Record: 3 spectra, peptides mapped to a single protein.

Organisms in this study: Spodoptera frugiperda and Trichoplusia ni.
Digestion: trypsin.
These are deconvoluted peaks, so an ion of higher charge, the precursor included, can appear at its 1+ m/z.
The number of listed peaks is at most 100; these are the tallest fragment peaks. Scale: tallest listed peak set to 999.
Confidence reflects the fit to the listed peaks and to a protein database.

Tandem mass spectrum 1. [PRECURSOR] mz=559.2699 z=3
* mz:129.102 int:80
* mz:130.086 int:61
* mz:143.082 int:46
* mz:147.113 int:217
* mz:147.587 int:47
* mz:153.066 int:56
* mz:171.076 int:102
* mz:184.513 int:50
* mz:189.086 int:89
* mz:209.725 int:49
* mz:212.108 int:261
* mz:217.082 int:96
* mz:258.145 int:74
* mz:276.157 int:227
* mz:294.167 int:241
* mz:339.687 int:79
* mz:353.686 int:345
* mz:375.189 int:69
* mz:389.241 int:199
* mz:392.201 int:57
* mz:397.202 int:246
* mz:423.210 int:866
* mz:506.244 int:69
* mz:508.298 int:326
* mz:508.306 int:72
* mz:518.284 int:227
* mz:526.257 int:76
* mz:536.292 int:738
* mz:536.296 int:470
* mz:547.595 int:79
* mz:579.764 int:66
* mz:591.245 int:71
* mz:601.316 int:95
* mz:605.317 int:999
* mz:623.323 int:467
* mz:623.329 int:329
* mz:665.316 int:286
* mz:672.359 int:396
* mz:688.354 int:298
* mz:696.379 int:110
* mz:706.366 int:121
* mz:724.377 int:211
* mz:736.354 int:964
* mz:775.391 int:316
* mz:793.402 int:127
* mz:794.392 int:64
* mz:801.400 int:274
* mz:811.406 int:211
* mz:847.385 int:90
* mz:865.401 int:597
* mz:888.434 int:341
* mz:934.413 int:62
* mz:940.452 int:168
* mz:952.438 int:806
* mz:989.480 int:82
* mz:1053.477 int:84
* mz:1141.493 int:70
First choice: RHELSTSEAM(ox)ELEK, probability 99%
Fragment annotation:
- 605.317: b5-H2O
- 736.354: y6
- 423.210: b3
- 952.438: y8
- 865.401: y7
- 536.296: b4
- 623.323: b5
- 672.359: y6-CH4SO
- 353.686: b6-H2O^2+
- 888.434: y8-CH4SO
- 508.298: a4
- 665.316: y5
- 801.400: y7-CH4SO
- 212.108: b3^2+
- 397.202: b7-H2O^2+
- 294.167: b2
- 518.284: y4
- 276.157: y2
- 147.113: y1
- 811.406: b7
- 724.377: b6
- 389.241: y3
- 940.452: b8
- 793.402: b7-H2O
- 706.366: b6-H2O
- 696.379: a6
- 171.076: internal ST-H2O
- 217.082: internal SE
- 601.316: y5-CH4SO
- 847.385: y7-H2O
- 189.086: internal ST
- 1053.477: y9
- 989.480: y9-CH4SO
- 129.102: y1-H2O
- 258.145: y2-H2O
- 1141.493: b10-NH3
- 506.244: b9^2+
- 579.764: b10^2+
- 794.392: b7-NH3
- 934.413: y8-H2O
- 130.086: y1-NH3
- 147.587: b2^2+

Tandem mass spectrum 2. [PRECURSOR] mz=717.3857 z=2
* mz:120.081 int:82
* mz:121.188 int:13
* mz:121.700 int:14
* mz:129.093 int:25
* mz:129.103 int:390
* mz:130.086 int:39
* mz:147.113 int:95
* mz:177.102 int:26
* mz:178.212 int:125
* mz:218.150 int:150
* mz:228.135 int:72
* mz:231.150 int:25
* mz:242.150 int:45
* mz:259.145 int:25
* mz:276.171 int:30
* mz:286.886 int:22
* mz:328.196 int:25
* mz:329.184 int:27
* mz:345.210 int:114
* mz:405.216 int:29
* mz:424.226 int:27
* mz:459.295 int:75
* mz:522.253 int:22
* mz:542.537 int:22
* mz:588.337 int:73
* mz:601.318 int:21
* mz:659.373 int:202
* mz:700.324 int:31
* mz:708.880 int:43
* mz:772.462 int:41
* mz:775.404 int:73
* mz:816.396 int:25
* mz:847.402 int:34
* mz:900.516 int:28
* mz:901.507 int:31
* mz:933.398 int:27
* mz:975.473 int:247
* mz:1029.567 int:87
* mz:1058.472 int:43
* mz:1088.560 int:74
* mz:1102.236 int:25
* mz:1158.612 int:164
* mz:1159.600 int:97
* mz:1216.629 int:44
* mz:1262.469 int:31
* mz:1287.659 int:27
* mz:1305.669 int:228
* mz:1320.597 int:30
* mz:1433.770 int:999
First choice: KFEEQIAELQAK, probability 99%
Fragment annotation:
- 1433.770: precursor
- 129.103: y1-H2O
- 975.473: b8
- 1305.669: y11
- 659.373: y6
- 1158.612: y10
- 218.150: y2
- 147.113: y1
- 1029.567: y9
- 120.081: immonium F
- 459.295: y4
- 1088.560: b9
- 775.404: b6
- 588.337: y5
- 242.150: internal QI
- 1216.629: b10
- 708.880: precursor-NH3^2+
- 772.462: y7
- 130.086: y1-NH3
- 276.171: b2
- 405.216: b3
- 900.516: y8
- 1287.659: b11
- 329.184: y3-NH3
- 328.196: y3-H2O
- 259.145: b2-NH3

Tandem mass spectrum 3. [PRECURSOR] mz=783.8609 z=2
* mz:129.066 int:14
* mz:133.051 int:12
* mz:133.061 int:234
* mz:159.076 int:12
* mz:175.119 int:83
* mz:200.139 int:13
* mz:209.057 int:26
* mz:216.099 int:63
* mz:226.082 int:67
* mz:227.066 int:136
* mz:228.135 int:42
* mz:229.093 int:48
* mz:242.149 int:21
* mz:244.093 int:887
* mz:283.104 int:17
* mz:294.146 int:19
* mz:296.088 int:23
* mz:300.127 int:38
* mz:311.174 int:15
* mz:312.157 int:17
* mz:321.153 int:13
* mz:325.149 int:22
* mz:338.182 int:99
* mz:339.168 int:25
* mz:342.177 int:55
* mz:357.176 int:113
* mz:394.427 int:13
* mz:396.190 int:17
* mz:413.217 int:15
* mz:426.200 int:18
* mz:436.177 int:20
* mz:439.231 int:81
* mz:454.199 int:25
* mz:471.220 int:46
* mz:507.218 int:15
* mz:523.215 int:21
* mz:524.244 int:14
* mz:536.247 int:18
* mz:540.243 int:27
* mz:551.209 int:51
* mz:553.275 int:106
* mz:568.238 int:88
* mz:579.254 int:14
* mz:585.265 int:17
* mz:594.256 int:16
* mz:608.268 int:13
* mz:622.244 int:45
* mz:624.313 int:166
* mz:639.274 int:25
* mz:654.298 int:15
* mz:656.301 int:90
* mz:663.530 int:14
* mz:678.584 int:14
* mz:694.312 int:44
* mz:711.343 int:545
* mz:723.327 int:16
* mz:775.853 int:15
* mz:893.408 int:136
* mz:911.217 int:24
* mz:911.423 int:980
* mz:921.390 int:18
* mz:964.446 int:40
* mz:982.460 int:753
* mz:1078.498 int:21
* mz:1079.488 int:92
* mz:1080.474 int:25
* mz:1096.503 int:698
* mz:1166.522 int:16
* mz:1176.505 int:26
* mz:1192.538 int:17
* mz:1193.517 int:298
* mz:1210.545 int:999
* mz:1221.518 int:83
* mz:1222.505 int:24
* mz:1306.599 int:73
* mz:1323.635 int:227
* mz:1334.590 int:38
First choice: DQLNNAEASANTYR, probability 99%
Fragment annotation:
- 1210.545: y11
- 911.423: y8
- 244.093: b2
- 982.460: y9
- 1096.503: y10
- 711.343: y6
- 1193.517: y11-NH3
- 1323.635: y12
- 624.313: y5
- 893.408: y8-H2O
- 227.066: b2-NH3
- 357.176: b3
- 553.275: y4
- 338.182: y2
- 656.301: b6
- 568.238: b5-NH3
- 175.119: y1
- 439.231: y3
- 1306.599: y12-NH3
- 226.082: b2-H2O
- 216.099: a2
- 342.177: internal LNN
- 229.093: internal NN
- 471.220: b4
- 694.312: y6-NH3
- 228.135: internal LN
- 964.446: y9-H2O
- 540.243: y10-NH3^2+
- 339.168: b3-H2O
- 639.274: b6-NH3
- 1078.498: y10-H2O
- 242.149: internal QL
- 536.247: y4-NH3
- 1192.538: y11-H2O
- 585.265: b5
- 413.217: internal LNNA
- 200.139: internal LN-CO
- 321.153: y2-NH3
- 159.076: internal AS

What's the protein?
Nucleoprotein TPR (LOC113495827, A0A7E5VQQ7, Trichoplusia ni).